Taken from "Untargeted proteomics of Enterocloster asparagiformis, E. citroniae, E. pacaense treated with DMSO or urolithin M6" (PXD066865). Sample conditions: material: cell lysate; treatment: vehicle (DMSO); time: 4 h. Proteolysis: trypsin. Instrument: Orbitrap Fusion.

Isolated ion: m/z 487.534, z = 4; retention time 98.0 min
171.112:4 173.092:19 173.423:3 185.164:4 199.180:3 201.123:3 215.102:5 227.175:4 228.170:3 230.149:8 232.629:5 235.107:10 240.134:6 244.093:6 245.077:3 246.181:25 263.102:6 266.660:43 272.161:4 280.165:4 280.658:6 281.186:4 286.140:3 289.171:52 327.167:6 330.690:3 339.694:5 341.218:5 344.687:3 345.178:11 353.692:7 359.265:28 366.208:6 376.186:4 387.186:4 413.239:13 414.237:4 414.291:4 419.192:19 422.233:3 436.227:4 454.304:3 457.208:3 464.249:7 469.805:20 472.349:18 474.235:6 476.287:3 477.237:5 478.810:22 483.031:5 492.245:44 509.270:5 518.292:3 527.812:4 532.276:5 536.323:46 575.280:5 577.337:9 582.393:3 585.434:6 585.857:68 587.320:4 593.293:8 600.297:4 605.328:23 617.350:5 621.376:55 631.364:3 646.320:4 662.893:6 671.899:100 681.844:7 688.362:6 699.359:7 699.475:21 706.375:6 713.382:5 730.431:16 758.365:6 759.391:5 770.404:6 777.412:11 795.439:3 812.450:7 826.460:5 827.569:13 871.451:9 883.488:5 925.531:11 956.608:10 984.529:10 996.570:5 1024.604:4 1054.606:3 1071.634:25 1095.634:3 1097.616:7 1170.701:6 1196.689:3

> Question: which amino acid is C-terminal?
Lysine, symbol K.

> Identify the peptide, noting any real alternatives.
TKDFITAVDEKNIILVK 99%

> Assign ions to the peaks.
171.112 [int AV], 173.092 [b3++], 199.180 [int II-CO], 215.102 [int VD], 227.175 [int II], 228.170 [y2-H2O+], 230.149 [b2+], 235.107 [int DF-CO], 245.077 [int DE], 246.181 [y2+], 263.102 [int DF], 272.161 [int TAV], 286.140 [int AVD], 327.167 [b3-H2O+], 341.218 [int NII], 344.687 [b6-H2O++], 345.178 [b3+], 353.692 [b6++], 359.265 [y3+], 376.186 [int DFI], 387.186 [int TAVD], 414.291 [y7++], 454.304 [int NIIL], 464.249 [a4+], 469.805 [y8-H2O++], 472.349 [y4+], 474.235 [b4-H2O+], 478.810 [y8++], 483.031 [precursor-H2O++++], 492.245 [b4+], 527.812 [y9-NH3++], 536.323 [y9++], 577.337 [a5+], 585.434 [y5+], 585.857 [y10++], 587.320 [b5-H2O+], 605.328 [b5+], 621.376 [y11++], 662.893 [y12-H2O++], 671.899 [y12++], 681.844 [b12++], 688.362 [b6-H2O+], 699.475 [y6+], 706.375 [b6+], 777.412 [b7+], 827.569 [y7+], 956.608 [y8+], 1054.606 [y9-NH3+], 1071.634 [y9+], 1170.701 [y10+]

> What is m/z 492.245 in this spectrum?
The peak at m/z 492.245 is assigned to b4+, which represents the first 4 residues (TKDF), charge 1+.

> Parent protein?
Carbohydrate diacid regulator (ABID13_000391, A0A3E2V2S2, Enterocloster citroniae), residues 169 to 185 (shared; other genes: 2).